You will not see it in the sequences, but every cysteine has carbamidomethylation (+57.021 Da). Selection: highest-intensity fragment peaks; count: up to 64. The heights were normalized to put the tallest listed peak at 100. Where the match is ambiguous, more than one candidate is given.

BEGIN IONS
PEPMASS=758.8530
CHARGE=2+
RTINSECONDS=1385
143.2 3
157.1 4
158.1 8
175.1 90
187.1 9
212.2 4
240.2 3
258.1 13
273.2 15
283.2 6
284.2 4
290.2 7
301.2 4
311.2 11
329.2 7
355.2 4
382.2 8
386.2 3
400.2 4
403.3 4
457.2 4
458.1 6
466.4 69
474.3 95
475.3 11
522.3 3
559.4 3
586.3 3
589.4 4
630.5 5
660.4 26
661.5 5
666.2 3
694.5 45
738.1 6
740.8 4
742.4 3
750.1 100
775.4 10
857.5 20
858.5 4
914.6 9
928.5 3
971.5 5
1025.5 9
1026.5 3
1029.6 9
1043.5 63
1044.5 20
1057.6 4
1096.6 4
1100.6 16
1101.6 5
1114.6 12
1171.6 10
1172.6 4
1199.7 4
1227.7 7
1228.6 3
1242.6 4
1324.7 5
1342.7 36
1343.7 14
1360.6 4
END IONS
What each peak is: y1 (175.1); y2 (290.2); y3 (403.3); y4 (474.3); y5 (589.4); y6 (660.4); y7 (775.4); y8^2+ (466.4); y10^2+ (559.4); y12^2+ (630.5); y14^2+ (694.5); b2 (187.1); b3 (258.1); b4 (329.2); b5 (400.2); b7 (586.3); b8 (742.4); b9 (857.5); b10 (928.5); b11 (1043.5); b12 (1114.6); b13 (1227.7); b14 (1342.7); y1-18 (157.1); y1-17 (158.1); y2-17 (273.2); y3-17 (386.2); y8-17 (914.6); y9-17 (1029.6); y10-17 (1100.6); y11-17 (1171.6); y12-17 (1242.6); b3-18 (240.2); b4-18 (311.2); b5-18 (382.2); b11-18 (1025.5); b12-18 (1096.6); b14-18 (1324.7); a4 (301.2); a13 (1199.7); precursor-18^2+ (750.1); y4 iso1 (475.3); y6 iso1 (661.5); b9 iso1 (858.5); b11 iso1 (1044.5); y10-17 iso1 (1101.6); y11-17 iso1 (1172.6); b13 iso1 (1228.6); b14 iso1 (1343.7)
Top hit: EGAAAADRDADAIDR, 99%
Molecular formula: C59H97N21O26
Calculated mass: 1515.6914 Da
Precursor error: +0.1 ppm
Cleavages seen: 13 of 14
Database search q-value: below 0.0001
Protein: F420-dependent glucose-6-phosphate dehydrogenase (fgd, A0QQJ4)
Neutral mass: 1515.691 Da

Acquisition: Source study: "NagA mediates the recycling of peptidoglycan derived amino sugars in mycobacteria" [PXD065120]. The specimen is from Mycolicibacterium smegmatis. Whole-cell proteomics of Mycobacterium smegmatis wild type and a nagA deletion mutant grown in 7H9 medium to mid-exponential phase. The study asks how loss of the GlcNAc-6-P deacetylase NagA changes cell wall related protein abundance. Recorded for this sample: material: whole cells; medium: Middlebrook 7H9; time: mid-exponential phase (OD600 0.8); genotype: wild type. Digestion was done with trypsin. MS instrument: Orbitrap Fusion. Fragment tolerance: 0.5 m/z.